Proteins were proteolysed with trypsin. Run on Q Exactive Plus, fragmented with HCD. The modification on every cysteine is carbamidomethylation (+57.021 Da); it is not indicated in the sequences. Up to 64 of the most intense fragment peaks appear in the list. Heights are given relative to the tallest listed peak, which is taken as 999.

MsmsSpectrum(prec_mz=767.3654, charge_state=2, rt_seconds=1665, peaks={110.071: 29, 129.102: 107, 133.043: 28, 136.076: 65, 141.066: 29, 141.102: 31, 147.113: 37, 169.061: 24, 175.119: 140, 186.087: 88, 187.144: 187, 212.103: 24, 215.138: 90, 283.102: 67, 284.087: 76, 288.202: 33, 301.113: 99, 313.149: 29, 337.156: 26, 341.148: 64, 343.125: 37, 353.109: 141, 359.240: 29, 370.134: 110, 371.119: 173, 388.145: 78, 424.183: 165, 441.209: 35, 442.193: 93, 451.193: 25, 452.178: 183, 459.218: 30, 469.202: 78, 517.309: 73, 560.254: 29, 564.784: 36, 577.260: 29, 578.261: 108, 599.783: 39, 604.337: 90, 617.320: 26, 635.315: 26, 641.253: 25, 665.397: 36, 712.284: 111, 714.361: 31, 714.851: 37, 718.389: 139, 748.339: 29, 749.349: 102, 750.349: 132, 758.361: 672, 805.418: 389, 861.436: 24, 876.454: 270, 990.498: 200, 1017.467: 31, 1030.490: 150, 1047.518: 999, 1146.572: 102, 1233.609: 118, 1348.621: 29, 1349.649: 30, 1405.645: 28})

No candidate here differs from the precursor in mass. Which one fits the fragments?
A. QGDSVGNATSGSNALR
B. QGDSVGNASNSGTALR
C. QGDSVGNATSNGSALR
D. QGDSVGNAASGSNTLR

B, peptide QGDSVGNASNSGTALR.

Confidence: confident, 99%
Matched peaks:
175.119 y1
288.202 y2
359.240 y3
517.309 y5
604.337 y6
718.389 y7
805.418 y8
876.454 y9
990.498 y10
1047.518 y11
1146.572 y12
1233.609 y13
617.320 y13^2+
1348.621 y14
1405.645 y15
186.087 b2
301.113 b3
388.145 b4
1030.490 y11-NH3
564.784 y12-H2O^2+
169.061 b2-NH3
283.102 b3-H2O
284.087 b3-NH3
370.134 b4-H2O
371.119 b4-NH3
469.202 b5-H2O
641.253 b7-NH3
712.284 b8-NH3
758.361 p-H2O^2+